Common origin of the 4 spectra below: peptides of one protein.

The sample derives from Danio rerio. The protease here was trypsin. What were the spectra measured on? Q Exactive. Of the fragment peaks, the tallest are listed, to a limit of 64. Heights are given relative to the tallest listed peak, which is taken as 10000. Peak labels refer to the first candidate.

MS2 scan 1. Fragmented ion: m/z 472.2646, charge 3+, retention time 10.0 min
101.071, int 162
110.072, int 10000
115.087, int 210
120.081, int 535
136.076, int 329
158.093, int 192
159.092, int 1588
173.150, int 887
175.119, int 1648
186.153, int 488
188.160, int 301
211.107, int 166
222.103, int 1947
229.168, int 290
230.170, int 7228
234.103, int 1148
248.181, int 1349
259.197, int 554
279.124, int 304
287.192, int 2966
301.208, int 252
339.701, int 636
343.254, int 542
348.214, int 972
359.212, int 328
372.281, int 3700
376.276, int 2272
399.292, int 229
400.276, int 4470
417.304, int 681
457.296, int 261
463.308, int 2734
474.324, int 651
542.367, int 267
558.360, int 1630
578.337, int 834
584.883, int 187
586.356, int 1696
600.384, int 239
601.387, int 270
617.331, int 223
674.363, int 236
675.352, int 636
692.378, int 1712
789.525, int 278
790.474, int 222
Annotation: 376.276 -> y1 +K[+229.1629], 463.308 -> y2 +S, 578.337 -> y3 +D, 692.378 -> y4 +N, 287.192 -> b1 +[+229.1629]-G, 400.276 -> b2 +I, 586.356 -> b3 +W, 674.363 -> y4-18, 675.352 -> y4-17, 259.197 -> a1, 372.281 -> a2, 558.360 -> a3, 110.072 -> H immonium, 159.092 -> W immonium, 230.170 -> whole tag
Sequence: [+229.1629]-GIWHNDSK[+229.1629]
Probability correct: 0.99

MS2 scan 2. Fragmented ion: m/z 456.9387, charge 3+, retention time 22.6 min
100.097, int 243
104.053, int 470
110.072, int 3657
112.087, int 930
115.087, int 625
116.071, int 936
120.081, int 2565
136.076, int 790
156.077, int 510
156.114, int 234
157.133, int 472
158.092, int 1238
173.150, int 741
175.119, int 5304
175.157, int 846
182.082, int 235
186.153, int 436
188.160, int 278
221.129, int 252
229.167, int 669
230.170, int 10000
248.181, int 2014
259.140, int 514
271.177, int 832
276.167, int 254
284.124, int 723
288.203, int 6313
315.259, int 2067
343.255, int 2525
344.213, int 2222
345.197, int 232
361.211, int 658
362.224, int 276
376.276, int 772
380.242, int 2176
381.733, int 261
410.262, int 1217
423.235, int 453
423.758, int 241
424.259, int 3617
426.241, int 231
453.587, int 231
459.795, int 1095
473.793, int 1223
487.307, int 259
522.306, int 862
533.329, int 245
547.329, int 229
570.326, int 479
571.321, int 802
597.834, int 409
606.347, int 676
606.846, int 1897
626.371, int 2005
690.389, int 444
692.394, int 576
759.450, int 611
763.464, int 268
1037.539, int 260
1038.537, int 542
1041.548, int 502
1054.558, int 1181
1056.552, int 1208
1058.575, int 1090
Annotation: 175.119 -> y1 +R, 276.167 -> y2 +T, 423.235 -> y3 +F, 522.306 -> y4 +V, 361.211 -> b1 +[+229.1629]-M, 424.259 -> b3(2+) +K[+229.1629]E, 473.793 -> b4(2+) +V, 547.329 -> b5(2+) +F, 158.092 -> y1-17, 259.140 -> y2-17, 104.053 -> M immonium, 112.087 -> R-17 immonium, 120.081 -> F immonium, 230.170 -> whole tag
Sequence: [+229.1629]-MK[+229.1629]EVFTR
Probability correct: 0.99

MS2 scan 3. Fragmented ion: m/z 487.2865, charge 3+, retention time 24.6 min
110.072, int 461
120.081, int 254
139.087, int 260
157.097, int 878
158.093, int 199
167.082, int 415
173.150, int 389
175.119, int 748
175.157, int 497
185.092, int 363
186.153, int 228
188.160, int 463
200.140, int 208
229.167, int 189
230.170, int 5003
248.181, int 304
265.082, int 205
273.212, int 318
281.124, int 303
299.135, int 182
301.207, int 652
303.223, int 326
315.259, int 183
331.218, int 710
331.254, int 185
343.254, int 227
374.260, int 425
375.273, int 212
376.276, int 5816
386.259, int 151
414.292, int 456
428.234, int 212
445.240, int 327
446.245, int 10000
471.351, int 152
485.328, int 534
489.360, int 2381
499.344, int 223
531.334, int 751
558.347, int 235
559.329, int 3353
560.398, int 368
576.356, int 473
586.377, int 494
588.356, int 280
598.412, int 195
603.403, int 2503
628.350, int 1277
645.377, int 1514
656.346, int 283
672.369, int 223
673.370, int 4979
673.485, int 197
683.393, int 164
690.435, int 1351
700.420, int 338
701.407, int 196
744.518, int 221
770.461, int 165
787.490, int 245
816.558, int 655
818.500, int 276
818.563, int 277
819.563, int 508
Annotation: 376.276 -> y1 +K[+229.1629], 489.360 -> y2 +L, 603.403 -> y3 +N, 690.435 -> y4 +S, 787.490 -> y5 +P, 331.218 -> b1 +[+229.1629]-T, 446.245 -> b2 +D, 559.329 -> b3 +L, 673.370 -> b4 +N, 471.351 -> y2-18, 586.377 -> y3-17, 770.461 -> y5-17, 428.234 -> b2-18, 656.346 -> b4-17, 303.223 -> a1, 531.334 -> a3, 645.377 -> a4, 157.097 -> PS-28 internal, 167.082 -> PS-18 internal, 185.092 -> PS internal, 281.124 -> NPS-18 internal, 299.135 -> NPS internal, 230.170 -> whole tag
Sequence: [+229.1629]-TDLNPSNLK[+229.1629]
Probability correct: 0.99

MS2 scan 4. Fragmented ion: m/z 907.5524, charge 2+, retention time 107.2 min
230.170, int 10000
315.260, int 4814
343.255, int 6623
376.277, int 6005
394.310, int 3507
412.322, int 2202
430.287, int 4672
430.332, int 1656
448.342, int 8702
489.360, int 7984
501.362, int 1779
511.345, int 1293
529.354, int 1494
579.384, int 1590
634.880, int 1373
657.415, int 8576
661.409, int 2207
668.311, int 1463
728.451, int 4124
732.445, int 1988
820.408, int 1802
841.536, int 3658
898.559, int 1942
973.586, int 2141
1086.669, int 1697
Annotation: 376.277 -> y1 +K[+229.1629], 489.360 -> y2 +L, 661.409 -> y4 +GD, 732.445 -> y5 +A, 973.586 -> y8 +GAL, 1086.669 -> y9 +L, 343.255 -> b1 +[+229.1629]-L, 430.287 -> b2 +S, 529.354 -> b3 +V, 657.415 -> b4 +Q, 728.451 -> b5 +A, 841.536 -> b6 +L, 898.559 -> b7 +G, 634.880 -> y11-17(2+), 511.345 -> b3-18, 315.260 -> a1, 501.362 -> a3, 230.170 -> whole tag
Sequence: [+229.1629]-LSVQALGALAGDLK[+229.1629]
Probability correct: 0.90

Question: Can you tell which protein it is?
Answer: creatine kinase (ckba, A0A8M6Z2B4).

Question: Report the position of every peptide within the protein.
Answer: TDLNPSNLK (109-117), LSVQALGALAGDLK (158-171), GIWHNDSK (217-224), MKEVFTR (247-253).

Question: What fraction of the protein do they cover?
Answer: 10% coverage, from 38 of 382 residues.